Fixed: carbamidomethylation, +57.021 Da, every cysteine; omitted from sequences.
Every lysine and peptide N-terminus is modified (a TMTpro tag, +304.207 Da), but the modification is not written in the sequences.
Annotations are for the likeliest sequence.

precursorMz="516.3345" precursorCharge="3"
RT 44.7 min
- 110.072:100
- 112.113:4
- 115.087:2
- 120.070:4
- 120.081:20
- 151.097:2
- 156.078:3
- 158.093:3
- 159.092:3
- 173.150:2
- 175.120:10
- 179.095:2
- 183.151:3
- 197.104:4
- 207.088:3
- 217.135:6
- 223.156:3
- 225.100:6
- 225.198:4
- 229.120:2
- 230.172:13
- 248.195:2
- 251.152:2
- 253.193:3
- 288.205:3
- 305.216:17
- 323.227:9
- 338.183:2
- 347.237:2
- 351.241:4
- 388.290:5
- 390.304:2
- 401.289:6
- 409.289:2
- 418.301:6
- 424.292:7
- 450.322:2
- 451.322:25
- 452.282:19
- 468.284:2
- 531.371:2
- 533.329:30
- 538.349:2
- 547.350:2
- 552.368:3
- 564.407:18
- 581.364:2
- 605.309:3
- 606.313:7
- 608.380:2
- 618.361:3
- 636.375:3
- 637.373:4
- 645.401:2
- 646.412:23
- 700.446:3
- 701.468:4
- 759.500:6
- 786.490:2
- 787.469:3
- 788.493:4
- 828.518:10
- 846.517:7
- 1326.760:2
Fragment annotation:
y1 +K: 451.32
y2 +L: 564.41
y3 +H: 701.47
y3²⁺: 351.24
y4 +S: 788.49
b1 +L: 418.30
b2 +D: 533.33
b3 +L: 646.41
b4 +I: 759.50
b5-H2O: 828.52
a1: 390.30
int. SH-CO: 197.10
int. SH-H2O: 207.09
int. HL-CO: 223.16
int. SH: 225.10
int. DL: 229.12
int. HL: 251.15
int. ISH: 338.18
imm. H: 110.07
whole tag: 305.22
Best hit: LDLISHLK
ID confidence: 0.99
Modified residues: only the fixed ones
Error: +5.0 ppm
Intensity explained: 58%
Bond coverage: 7 of 7
Source protein: Zinc finger with KRAB and SCAN domains 16 (Zkscan16, A2ALW2)
Organism: Mus musculus
Precursor neutral mass: 1545.982 Da
Stretches of unproven order: none

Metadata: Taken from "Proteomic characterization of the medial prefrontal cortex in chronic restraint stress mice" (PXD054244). Species sampled: Mus musculus. The sample: material: medial prefrontal cortex. Digestion protease: trypsin. MS/MS acquired on Orbitrap Fusion Lumos.